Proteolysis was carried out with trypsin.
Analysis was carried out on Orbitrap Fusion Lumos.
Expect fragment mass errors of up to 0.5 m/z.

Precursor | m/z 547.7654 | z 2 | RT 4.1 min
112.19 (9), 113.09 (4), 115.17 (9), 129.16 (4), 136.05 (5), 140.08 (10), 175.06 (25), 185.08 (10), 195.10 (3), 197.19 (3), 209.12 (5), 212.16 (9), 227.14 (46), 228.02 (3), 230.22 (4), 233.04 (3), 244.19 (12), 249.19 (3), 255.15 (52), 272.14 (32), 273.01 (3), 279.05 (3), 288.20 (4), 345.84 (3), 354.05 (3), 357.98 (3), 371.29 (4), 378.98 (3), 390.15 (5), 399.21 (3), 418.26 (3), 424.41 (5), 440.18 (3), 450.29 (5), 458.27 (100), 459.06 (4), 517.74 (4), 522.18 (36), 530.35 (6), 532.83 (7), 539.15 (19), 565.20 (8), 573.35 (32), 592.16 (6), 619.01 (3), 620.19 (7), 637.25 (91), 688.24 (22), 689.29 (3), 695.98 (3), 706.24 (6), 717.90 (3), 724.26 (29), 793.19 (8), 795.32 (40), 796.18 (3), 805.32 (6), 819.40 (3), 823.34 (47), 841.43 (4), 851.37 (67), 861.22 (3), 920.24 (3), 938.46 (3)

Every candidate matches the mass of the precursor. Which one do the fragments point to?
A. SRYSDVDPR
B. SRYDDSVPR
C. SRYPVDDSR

Choice B, SRYDDSVPR.

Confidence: 99%
Peak labels:
175.06: y1
272.14: y2
371.29: y3
458.27: y4
573.35: y5
688.24: y6
851.37: y7
244.19: b2
522.18: b4
637.25: b5
724.26: b6
823.34: b7
255.15: y2-NH3
440.18: y4-H2O
227.14: b2-NH3
390.15: b3-NH3
620.19: b5-NH3
706.24: b6-H2O
805.32: b7-H2O
136.05: Y immonium
689.29: y6 isotope